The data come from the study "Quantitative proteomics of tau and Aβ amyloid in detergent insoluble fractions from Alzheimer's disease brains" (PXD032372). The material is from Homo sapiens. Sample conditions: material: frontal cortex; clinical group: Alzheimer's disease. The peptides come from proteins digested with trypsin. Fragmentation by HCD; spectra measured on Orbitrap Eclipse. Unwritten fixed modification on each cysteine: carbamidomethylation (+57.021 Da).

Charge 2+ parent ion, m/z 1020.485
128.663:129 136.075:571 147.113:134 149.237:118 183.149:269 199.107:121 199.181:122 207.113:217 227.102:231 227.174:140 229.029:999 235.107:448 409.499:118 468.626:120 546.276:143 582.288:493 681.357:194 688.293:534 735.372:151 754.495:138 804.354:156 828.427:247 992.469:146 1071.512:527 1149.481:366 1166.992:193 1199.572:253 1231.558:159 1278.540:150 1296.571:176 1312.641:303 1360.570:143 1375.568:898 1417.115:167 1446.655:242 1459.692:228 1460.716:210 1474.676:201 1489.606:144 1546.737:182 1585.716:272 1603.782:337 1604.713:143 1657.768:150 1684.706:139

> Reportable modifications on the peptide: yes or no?
No, there is none to report.

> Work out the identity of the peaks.
Imm-Y	136.075
y1	147.113
a2	207.113
b2	235.107
y5	582.288
y6	681.357
y7	828.427
y9	1071.512
y10	1199.572
y11	1312.641
y14	1603.782

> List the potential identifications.
YAMAGSFLQDQFVSNYAK
Est. probability: 90%

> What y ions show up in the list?
y1, y5, y6, y7, y9, y10, y11 and y14.

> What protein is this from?
T-box brain protein 1 (TBR1, Q16650), residues 425 to 442.